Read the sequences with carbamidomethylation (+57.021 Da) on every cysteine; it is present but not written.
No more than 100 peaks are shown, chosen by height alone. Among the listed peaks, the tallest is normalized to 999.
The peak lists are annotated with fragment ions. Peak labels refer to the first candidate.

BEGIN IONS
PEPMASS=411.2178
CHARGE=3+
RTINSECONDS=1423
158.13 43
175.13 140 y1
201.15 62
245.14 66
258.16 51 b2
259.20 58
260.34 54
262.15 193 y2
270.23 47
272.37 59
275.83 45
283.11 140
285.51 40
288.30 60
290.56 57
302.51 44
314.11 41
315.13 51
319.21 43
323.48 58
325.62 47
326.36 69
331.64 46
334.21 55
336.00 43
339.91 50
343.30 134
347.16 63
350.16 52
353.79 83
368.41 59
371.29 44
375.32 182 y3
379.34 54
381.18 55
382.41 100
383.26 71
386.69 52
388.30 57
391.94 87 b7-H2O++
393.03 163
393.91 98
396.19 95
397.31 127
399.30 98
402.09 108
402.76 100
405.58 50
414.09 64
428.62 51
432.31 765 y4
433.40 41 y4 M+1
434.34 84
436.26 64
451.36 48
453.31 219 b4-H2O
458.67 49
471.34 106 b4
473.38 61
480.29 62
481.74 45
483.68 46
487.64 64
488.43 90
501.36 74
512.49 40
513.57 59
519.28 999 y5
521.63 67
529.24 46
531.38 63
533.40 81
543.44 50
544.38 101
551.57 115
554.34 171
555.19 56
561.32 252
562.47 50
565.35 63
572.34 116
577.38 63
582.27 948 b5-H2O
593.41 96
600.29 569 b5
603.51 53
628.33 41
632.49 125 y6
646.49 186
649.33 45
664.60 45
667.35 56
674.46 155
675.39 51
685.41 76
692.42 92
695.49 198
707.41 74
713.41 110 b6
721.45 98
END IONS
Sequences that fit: {"EQRGELSGLSR": "99%"}
Mods: none
Monoisotopic mass: 1230.6317 Da
Precursor error: -0.1 ppm
Intensity explained: 41%
Bonds covered: 8 of 10
Observed mass: 1230.632 Da
Order not fixed by the main ion series: E1-Q2, R3-G4

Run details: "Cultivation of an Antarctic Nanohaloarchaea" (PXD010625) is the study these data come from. Cell pellet bead-beaten in RIPA buffer; proteins separated on 3-8% Tris-acetate gel, silver-stained, sliced by size range, reduced, alkylated, trypsin-digested in gel; nanoLC-MS/MS on Orbitrap Fusion Lumos. Recorded for this sample: run type: fraction series; organism: Candidatus Nanohaloarchaeum antarcticus with Halorubrum lacusprofundi (enrichment co-culture); material: cells (whole cell protein extract); extract: SDS-PAGE gel slice, in-gel trypsin digest; fraction: gel slice 175-315 kDa. The digesting enzyme was trypsin. The data come from Orbitrap Fusion Lumos. Fragments were measured at unit resolution, so match them within 0.5 m/z.